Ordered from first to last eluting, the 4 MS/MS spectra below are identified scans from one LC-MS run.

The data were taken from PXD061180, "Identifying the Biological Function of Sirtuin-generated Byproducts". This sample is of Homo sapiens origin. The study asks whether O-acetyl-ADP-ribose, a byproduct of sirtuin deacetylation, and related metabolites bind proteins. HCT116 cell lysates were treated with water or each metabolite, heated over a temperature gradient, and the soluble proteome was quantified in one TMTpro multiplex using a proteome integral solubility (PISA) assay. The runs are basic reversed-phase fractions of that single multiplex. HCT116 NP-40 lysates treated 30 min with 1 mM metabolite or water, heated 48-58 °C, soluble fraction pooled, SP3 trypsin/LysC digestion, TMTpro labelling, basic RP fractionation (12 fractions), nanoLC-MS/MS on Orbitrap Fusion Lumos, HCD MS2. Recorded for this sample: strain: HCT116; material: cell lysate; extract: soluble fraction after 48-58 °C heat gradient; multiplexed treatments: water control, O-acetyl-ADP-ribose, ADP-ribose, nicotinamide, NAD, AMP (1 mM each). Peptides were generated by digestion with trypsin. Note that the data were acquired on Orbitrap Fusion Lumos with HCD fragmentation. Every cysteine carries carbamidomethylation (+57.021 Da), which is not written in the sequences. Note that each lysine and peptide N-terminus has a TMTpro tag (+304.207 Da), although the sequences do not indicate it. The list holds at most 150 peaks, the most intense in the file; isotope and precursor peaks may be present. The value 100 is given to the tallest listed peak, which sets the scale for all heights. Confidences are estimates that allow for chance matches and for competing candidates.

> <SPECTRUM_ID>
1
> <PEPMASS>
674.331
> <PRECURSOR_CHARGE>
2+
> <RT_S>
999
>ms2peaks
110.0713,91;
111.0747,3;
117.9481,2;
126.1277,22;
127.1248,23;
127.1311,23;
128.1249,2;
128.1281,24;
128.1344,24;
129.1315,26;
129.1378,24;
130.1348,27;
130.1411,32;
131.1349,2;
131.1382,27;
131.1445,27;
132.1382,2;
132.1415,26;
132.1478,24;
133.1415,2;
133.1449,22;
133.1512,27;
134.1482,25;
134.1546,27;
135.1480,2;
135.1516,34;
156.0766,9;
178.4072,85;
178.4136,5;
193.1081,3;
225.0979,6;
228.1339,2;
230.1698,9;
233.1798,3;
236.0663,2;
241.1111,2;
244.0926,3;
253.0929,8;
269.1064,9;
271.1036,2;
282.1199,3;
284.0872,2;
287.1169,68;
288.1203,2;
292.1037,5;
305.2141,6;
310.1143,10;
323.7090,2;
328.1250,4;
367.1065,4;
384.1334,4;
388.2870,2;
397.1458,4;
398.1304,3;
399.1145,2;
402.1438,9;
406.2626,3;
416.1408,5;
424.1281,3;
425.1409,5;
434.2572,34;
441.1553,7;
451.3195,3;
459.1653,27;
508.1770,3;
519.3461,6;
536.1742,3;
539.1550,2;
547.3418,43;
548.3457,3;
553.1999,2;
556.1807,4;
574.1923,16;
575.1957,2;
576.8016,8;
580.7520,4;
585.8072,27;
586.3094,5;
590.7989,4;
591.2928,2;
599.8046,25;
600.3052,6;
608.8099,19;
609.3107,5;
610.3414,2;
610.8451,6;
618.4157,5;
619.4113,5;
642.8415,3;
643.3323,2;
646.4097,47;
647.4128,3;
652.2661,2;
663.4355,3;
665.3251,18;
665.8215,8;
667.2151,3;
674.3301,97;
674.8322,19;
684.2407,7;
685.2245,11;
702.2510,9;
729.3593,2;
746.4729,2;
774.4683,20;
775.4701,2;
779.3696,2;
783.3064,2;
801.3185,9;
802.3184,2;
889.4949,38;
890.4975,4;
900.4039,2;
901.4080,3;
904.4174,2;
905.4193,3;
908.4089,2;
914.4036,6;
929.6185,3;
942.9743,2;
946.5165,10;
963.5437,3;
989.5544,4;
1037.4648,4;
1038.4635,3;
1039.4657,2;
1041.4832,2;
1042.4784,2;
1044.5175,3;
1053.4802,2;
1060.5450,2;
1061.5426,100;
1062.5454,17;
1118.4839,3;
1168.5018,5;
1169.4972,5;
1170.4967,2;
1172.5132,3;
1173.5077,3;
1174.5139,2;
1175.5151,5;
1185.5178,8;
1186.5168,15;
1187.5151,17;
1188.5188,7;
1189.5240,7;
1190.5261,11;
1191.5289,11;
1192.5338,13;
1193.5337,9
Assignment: EIVQDGDHM
Certainty: very high
Other candidates: none
Mods: only the fixed ones
Monoisotopic mass: 1346.6461 Da
Explained intensity: 75%
Backbone bonds with an ion: 8 of 8
Source protein: Retinol-binding protein 1 (RBP1, P09455)
Cleavage: one end was not made by the enzyme
Order taken from the database: none
Peak annotations: Imm-H at 110.0713; Imm-H M+1 at 111.0747; tag reporter at 126.1277; tag reporter at 127.1248; tag reporter at 127.1311; tag reporter at 128.1249; tag reporter at 128.1281; tag reporter at 128.1344; tag reporter at 129.1315; tag reporter at 129.1378; tag reporter at 130.1348; tag reporter at 130.1411; tag reporter at 131.1349; tag reporter at 131.1382; tag reporter at 131.1445; tag reporter at 132.1382; tag reporter at 132.1415; tag reporter at 132.1478; tag reporter at 133.1415; tag reporter at 133.1449; tag reporter at 133.1512; tag reporter at 134.1482; tag reporter at 134.1546; tag reporter at 135.1480; tag reporter at 135.1516; internal DH-CO at 225.0979; internal VQ at 228.1339; internal QD at 244.0926; internal DH at 253.0929; y2-H2O at 269.1064; y2 at 287.1169; y2 M+1 at 288.1203; tag ion at 305.2141; internal GDH at 310.1143; y3-H2O at 384.1334; y3 at 402.1438; a1 at 406.2626; internal QDGD at 416.1408; internal DGDH at 425.1409; b1 at 434.2572; y4-H2O at 441.1553; y4 at 459.1653; a2 at 519.3461; b2 at 547.3418; b2 M+1 at 548.3457; y5-H2O at 556.1807; y5 at 574.1923; y5 M+1 at 575.1957; b8-H2O++ at 590.7989; b8-NH3++ at 591.2928; b8++ at 599.8046; b8++ M+1 at 600.3052; a3 at 618.4157; b3 at 646.4097; b3 M+1 at 647.4128; parent-H2O++ at 665.3251; parent-H2O++ M+1 at 665.8215; parent++ at 674.3301; parent++ M+1 at 674.8322; y6-H2O at 684.2407; y6-NH3 at 685.2245; y6 at 702.2510; a4 at 746.4729; b4 at 774.4683; b4 M+1 at 775.4701; y7-H2O at 783.3064; y7 at 801.3185; y7 M+1 at 802.3184; b5 at 889.4949; b5 M+1 at 890.4975; y8 at 914.4036; b6 at 946.5165; b7-NH3 at 1044.5175; b7 at 1061.5426; b7 M+1 at 1062.5454

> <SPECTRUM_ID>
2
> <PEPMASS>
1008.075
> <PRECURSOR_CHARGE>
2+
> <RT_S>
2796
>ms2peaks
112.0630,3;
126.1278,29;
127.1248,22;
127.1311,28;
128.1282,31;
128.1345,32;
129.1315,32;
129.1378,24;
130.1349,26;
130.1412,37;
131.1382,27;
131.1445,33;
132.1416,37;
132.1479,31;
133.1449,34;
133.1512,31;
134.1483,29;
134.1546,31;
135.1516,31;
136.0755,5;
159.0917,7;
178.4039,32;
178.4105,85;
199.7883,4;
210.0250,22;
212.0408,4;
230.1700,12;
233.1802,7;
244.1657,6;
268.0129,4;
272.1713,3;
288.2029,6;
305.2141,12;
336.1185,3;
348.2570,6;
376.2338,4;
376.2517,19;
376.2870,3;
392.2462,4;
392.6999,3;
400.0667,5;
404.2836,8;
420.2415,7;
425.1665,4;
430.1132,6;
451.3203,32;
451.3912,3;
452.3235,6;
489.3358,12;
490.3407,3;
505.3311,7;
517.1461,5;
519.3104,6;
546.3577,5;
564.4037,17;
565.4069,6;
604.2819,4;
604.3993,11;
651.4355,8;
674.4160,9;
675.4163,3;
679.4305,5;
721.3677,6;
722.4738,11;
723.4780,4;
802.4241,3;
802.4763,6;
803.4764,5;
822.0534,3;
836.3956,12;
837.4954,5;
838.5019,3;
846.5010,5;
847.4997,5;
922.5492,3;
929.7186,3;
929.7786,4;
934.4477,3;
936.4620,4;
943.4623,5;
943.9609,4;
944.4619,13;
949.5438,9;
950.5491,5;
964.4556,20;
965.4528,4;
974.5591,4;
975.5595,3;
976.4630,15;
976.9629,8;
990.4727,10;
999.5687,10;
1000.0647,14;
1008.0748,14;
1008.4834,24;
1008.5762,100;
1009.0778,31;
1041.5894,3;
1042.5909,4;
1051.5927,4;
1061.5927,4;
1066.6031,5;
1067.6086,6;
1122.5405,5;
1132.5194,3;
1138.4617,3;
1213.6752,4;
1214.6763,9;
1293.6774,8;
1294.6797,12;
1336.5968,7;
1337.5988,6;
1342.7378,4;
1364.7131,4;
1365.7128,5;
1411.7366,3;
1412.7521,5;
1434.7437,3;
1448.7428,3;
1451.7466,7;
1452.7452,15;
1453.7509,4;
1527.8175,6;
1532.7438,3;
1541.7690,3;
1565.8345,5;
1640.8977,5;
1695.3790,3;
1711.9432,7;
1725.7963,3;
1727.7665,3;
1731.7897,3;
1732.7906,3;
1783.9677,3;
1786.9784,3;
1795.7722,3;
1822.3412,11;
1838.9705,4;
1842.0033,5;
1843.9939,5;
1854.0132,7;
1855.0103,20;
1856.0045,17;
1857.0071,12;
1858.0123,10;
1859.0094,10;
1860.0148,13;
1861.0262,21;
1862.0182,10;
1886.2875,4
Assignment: ALGQQFTQDASLK
Certainty: very high
Other candidates: none
Mods: only the fixed ones
Monoisotopic mass: 2014.1344 Da
Explained intensity: 48%
Backbone bonds with an ion: 11 of 12
Source protein: Neutral cholesterol ester hydrolase 1 (NCEH1, Q6PIU2)
Cleavage: one end was not made by the enzyme
Order taken from the database: T7-Q8
Peak annotations: tag reporter at 126.1278; tag reporter at 127.1248; tag reporter at 127.1311; tag reporter at 128.1282; tag reporter at 128.1345; tag reporter at 129.1315; tag reporter at 129.1378; tag reporter at 130.1349; tag reporter at 130.1412; tag reporter at 131.1382; tag reporter at 131.1445; tag reporter at 132.1416; tag reporter at 132.1479; tag reporter at 133.1449; tag reporter at 133.1512; tag reporter at 134.1483; tag reporter at 134.1546; tag reporter at 135.1516; tag ion at 305.2141; a1 at 348.2570; b1 at 376.2517; y1 at 451.3203; y1 M+1 at 452.3235; b2 at 489.3358; b2 M+1 at 490.3407; b3 at 546.3577; y2 at 564.4037; y2 M+1 at 565.4069; y3 at 651.4355; b4 at 674.4160; b4 M+1 at 675.4163; y4 at 722.4738; y4 M+1 at 723.4780; b5 at 802.4763; b5 M+1 at 803.4764; y5 at 837.4954; y5 M+1 at 838.5019; b6 at 949.5438; b6 M+1 at 950.5491; parent-NH3++ at 999.5687; parent-NH3++ M+1 at 1000.0647; parent++ at 1008.0748; y7 at 1066.6031; y8 at 1213.6752; b9 at 1293.6774; b9 M+1 at 1294.6797; b10 at 1364.7131; b10 M+1 at 1365.7128; b11 at 1451.7466

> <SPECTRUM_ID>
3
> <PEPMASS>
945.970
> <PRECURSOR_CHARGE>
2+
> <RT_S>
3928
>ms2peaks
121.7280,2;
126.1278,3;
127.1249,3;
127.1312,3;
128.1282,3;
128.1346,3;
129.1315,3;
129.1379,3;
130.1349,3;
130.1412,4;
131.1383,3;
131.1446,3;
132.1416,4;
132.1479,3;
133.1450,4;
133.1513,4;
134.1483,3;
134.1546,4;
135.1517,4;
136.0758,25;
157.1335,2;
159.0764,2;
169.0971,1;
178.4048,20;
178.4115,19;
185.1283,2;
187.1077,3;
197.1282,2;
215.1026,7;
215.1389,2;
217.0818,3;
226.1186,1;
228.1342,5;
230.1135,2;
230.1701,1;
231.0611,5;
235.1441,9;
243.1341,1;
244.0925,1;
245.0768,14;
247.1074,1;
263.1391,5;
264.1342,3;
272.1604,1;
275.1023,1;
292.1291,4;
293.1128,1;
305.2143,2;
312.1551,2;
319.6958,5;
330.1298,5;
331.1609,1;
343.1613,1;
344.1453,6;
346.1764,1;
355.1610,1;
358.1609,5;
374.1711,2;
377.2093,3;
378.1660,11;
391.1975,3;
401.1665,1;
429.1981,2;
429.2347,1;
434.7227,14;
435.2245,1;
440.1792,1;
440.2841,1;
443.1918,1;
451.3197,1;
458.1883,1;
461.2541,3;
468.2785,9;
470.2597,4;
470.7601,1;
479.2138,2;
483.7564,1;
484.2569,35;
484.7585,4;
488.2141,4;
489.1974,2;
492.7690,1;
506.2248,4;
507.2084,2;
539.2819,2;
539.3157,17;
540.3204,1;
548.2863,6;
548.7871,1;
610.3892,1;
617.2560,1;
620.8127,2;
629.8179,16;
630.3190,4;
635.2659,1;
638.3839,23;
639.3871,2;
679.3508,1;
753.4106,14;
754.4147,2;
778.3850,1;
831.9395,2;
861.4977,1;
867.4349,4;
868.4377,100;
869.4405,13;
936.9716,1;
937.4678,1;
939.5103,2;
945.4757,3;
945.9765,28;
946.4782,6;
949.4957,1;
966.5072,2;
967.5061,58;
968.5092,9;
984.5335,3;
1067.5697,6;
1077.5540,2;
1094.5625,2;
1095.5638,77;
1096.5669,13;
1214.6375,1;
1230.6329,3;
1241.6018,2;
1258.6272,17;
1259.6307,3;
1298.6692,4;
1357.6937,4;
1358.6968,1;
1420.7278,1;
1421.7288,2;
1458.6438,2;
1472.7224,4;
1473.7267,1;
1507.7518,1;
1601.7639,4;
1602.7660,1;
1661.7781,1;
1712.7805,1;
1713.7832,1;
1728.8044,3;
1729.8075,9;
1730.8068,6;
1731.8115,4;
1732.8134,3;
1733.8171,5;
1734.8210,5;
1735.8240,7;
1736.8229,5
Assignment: YAVDDVQYVDEIAS
Certainty: very high
Other candidates: none
Mods: only the fixed ones
Monoisotopic mass: 1889.9219 Da
Explained intensity: 67%
Backbone bonds with an ion: 11 of 13
Source protein: Xaa-Pro dipeptidase (PEPD, P12955)
Cleavage: one end was not made by the enzyme
Order taken from the database: I12-S14
Peak annotations: tag reporter at 126.1278; tag reporter at 127.1249; tag reporter at 127.1312; tag reporter at 128.1282; tag reporter at 128.1346; tag reporter at 129.1315; tag reporter at 129.1379; tag reporter at 130.1349; tag reporter at 130.1412; tag reporter at 131.1383; tag reporter at 131.1446; tag reporter at 132.1416; tag reporter at 132.1479; tag reporter at 133.1450; tag reporter at 133.1513; tag reporter at 134.1483; tag reporter at 134.1546; tag reporter at 135.1517; Imm-Y at 136.0758; internal IA-CO at 157.1335; y2-H2O at 159.0764; internal IA at 185.1283; internal VD-CO at 187.1077; internal VD at 215.1026; internal EI-CO at 215.1389; internal DE-CO at 217.0818; internal VQ at 228.1342; internal DD at 231.0611; internal YV-CO at 235.1441; internal EI at 243.1341; internal DE at 245.0768; internal YV at 263.1391; internal QY-CO at 264.1342; y3-H2O at 272.1604; internal QY at 292.1291; tag ion at 305.2143; internal VDD at 330.1298; internal DVQ at 343.1613; internal VDE at 344.1453; internal DEI at 358.1609; internal YVD at 378.1660; internal VQY at 391.1975; internal AVDD at 401.1665; internal VDDV at 429.1981; a1 at 440.2841; internal DDVQ at 458.1883; b1 at 468.2785; internal DVQY at 506.2248; internal YVDE at 507.2084; b2 at 539.3157; b2 M+1 at 540.3204; a3 at 610.3892; b3 at 638.3839; b3 M+1 at 639.3871; b4 at 753.4106; b4 M+1 at 754.4147; b5 at 868.4377; b5 M+1 at 869.4405; parent-H2O++ at 936.9716; parent-H2O++ M+1 at 937.4678; a6 at 939.5103; b6-H2O at 949.4957; b6 at 967.5061; b6 M+1 at 968.5092; a7 at 1067.5697; b7-H2O at 1077.5540; b7 at 1095.5638; b7 M+1 at 1096.5669; a8 at 1230.6329; b8-NH3 at 1241.6018; b8 at 1258.6272; b8 M+1 at 1259.6307; b9 at 1357.6937; b9 M+1 at 1358.6968; b10 at 1472.7224; b10 M+1 at 1473.7267; b11 at 1601.7639; b11 M+1 at 1602.7660

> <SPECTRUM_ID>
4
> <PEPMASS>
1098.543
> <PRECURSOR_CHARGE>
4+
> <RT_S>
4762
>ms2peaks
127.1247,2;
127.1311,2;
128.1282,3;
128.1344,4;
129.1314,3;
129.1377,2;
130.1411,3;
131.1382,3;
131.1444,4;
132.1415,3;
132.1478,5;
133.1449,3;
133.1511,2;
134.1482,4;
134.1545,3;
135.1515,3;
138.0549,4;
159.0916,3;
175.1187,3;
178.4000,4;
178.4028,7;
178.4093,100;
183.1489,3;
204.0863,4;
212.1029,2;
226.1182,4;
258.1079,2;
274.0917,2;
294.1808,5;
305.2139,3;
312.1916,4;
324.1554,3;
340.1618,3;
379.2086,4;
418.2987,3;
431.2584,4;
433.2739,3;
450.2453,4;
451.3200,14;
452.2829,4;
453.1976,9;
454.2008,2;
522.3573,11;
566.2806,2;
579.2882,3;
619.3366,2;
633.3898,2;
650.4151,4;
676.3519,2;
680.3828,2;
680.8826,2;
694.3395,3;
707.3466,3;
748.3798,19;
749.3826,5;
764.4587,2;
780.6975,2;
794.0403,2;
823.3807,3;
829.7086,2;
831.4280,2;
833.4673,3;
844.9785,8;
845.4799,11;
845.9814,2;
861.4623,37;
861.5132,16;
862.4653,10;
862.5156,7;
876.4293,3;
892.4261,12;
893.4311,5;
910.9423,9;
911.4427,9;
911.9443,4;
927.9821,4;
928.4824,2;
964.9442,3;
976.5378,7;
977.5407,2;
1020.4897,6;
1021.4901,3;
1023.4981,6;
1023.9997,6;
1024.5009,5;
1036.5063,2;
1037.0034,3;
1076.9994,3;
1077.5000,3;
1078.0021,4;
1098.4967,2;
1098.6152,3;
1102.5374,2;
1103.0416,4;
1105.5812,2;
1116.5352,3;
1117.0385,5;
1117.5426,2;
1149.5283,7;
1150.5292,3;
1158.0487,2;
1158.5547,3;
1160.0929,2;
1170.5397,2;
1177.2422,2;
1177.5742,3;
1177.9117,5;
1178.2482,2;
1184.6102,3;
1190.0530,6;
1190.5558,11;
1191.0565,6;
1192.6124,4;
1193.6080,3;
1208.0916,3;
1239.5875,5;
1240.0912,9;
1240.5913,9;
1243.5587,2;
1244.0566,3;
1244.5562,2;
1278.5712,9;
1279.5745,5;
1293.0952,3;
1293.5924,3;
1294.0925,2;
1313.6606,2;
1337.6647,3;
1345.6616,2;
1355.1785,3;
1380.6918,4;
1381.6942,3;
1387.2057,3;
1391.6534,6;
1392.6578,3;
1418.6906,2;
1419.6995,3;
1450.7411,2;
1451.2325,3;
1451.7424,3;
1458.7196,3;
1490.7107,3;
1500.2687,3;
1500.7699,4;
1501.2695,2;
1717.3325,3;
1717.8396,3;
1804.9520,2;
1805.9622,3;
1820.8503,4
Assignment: QGEELPPEELQESQGLLHPQEVQVLEEQGQQEAGFR via the M+1 peak
Certainty: high
Other candidates: none
Mods: only the fixed ones
Monoisotopic mass: 4389.1685 Da
Explained intensity: 38%
Backbone bonds with an ion: 20 of 35
Source protein: Rho guanine nucleotide exchange factor 5 (ARHGEF5, Q12774)
Order taken from the database: G2-E3, P6-E8, L10-Q11, E12-Q14, G15-H18, P19-Q23, G29-Q30, G34-F35
Peak annotations: tag reporter at 127.1247; tag reporter at 127.1311; tag reporter at 128.1282; tag reporter at 128.1344; tag reporter at 129.1314; tag reporter at 129.1377; tag reporter at 130.1411; tag reporter at 131.1382; tag reporter at 131.1444; tag reporter at 132.1415; tag reporter at 132.1478; tag reporter at 133.1449; tag reporter at 133.1511; tag reporter at 134.1482; tag reporter at 134.1545; tag reporter at 135.1515; y1 at 175.1187; internal EAG at 258.1079; tag ion at 305.2139; internal PPE at 324.1554; y3 at 379.2086; b1 at 433.2739; y4 at 450.2453; internal PPEE at 453.1976; internal PPEE M+1 at 454.2008; internal PPEEL at 566.2806; y5 at 579.2882; b3 at 619.3366; internal PPEELQ at 694.3395; y6 at 707.3466; b4 at 748.3798; b4 M+1 at 749.3826; y22+++ at 831.4280; a5 at 833.4673; b5 at 861.4623; b5 M+1 at 862.4653; y8 at 892.4261; y8 M+1 at 893.4311; y9 at 1020.4897; y9 M+1 at 1021.4901; y18++ at 1036.5063; y18++ M+1 at 1037.0034; y10 at 1149.5283; y10 M+1 at 1150.5292; b18++ at 1160.0929; y31+++ at 1177.2422; y31+++ M+1 at 1177.5742; y31+++ M+2 at 1177.9117; y31+++ M+3 at 1178.2482; b8 at 1184.6102; y11 at 1278.5712; y11 M+1 at 1279.5745; b9 at 1313.6606; y24-NH3++ at 1345.6616; y12 at 1391.6534; y12 M+1 at 1392.6578; y25++ at 1418.6906; b23++ at 1450.7411; b23++ M+1 at 1451.2325; b23++ M+2 at 1451.7424; y13 at 1490.7107; b24++ at 1500.2687; b24++ M+1 at 1500.7699; b24++ M+2 at 1501.2695